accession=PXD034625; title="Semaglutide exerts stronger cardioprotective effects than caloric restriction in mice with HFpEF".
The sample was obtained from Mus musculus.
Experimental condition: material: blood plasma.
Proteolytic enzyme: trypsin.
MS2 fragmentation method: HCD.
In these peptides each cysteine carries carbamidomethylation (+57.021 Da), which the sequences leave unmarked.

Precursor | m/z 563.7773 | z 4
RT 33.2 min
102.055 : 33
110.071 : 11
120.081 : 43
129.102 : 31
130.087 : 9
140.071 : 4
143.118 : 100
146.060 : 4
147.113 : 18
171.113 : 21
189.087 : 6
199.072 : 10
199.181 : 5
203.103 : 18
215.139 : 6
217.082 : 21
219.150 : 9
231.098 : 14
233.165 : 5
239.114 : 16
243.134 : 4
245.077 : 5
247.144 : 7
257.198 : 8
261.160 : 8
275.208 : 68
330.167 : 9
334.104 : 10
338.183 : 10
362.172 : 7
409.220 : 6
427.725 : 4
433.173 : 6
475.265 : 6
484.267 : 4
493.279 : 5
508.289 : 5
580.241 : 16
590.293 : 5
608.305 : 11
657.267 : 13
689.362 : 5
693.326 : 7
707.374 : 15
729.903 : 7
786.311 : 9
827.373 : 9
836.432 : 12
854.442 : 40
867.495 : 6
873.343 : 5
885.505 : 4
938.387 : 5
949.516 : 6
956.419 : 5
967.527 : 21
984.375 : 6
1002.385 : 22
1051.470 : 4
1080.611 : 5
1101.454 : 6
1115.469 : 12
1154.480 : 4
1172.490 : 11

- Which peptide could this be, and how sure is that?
  AVTHVGM[+15.9949]DESEIIFVDW[+31.9898]KK
Probability: 90%
Next best: none found

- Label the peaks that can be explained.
  143.118 (a2), 275.208 (y2), 120.081 (imm F), 854.442 (y6), 102.055 (imm E), 129.102 (y1-H2O), 967.527 (y7), 171.113 (b2), 217.082 (internal-ES), 147.113 (y1), 580.241 (internal-FVDW[+31.9898]), 239.114 (internal-TH), 707.374 (y5), 836.432 (y6-H2O), 1172.490 (b11), 110.071 (imm H), 608.305 (y4), 334.104 (internal-DW[+31.9898]), 338.183 (internal-VTH), 199.072 (internal-ES-H2O), 130.087 (y1-NH3), 827.373 (b8), 330.167 (internal-SEI), 257.198 (y2-H2O), 261.160 (internal-IF), 362.172 (internal-FVD), 247.144 (y3++), 949.516 (y7-H2O), 475.265 (y7-H2O++), 215.139 (internal-EI-CO), 409.220 (b4), 433.173 (internal-VDW[+31.9898]), 189.087 (internal-ES-CO), 1080.611 (y8), 245.077 (internal-DE), 233.165 (internal-IF-CO), 689.362 (y5-H2O), 493.279 (y3), 508.289 (b5), 956.419 (b9), 590.293 (y4-H2O), 427.725 (y6++), 243.134 (internal-EI), 1154.480 (b11-H2O), 484.267 (y7++)

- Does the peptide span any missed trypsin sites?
  The peptide has 1, after K18.

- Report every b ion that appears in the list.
  b2, b4, b5, b8, b9 and b11.